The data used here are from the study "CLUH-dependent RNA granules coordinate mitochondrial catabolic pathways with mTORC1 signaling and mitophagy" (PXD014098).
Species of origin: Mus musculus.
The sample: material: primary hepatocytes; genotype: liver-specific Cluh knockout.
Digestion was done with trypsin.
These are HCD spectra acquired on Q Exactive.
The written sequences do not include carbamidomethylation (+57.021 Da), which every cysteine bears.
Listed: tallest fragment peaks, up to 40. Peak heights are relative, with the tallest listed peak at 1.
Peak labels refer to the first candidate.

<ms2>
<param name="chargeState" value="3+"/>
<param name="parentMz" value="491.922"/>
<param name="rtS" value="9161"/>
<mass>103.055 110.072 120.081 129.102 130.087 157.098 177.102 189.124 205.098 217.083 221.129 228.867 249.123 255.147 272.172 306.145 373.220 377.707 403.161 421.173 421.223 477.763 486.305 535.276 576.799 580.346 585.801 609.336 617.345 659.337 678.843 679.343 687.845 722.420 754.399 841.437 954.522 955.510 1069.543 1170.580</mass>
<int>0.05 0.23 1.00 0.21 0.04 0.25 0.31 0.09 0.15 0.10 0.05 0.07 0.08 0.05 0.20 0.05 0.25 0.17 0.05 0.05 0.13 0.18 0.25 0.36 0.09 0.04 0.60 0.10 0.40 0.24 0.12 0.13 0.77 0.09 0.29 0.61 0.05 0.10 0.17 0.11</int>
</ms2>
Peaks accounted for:
ion	m/z
y2	272.172
y3	373.220
y4	486.305
y5	617.345
y6	754.399
y6 2+	377.707
y7	841.437
y7 2+	421.223
y8	954.522
y8 2+	477.763
y9	1069.543
y9 2+	535.276
y10	1170.580
y10 2+	585.801
y11 2+	659.337
y12 2+	687.845
b2	157.098
y2-NH3	255.147
y10-H2O 2+	576.799
y12-H2O 2+	678.843
y12-NH3 2+	679.343
a2	129.102
internal GF-CO	177.102
internal GF	205.098
internal TN[Deamidated]	217.083
internal FT-CO	221.129
internal FT	249.123
internal GFT	306.145
internal GFTN[Deamidated]	421.173
immonium H	110.072
immonium F	120.081
Plausible peptides:
* VGFTN[Deamidated]ISHMLTPR - very strong
Elemental formula: C65H104N18O19S; Monoisotopic mass: 1472.7446 Da; Backbone bonds with an ion: 11 of 12; Organism: Mus musculus; Neutral mass: 1472.744 Da; Order taken from the database: P12-R13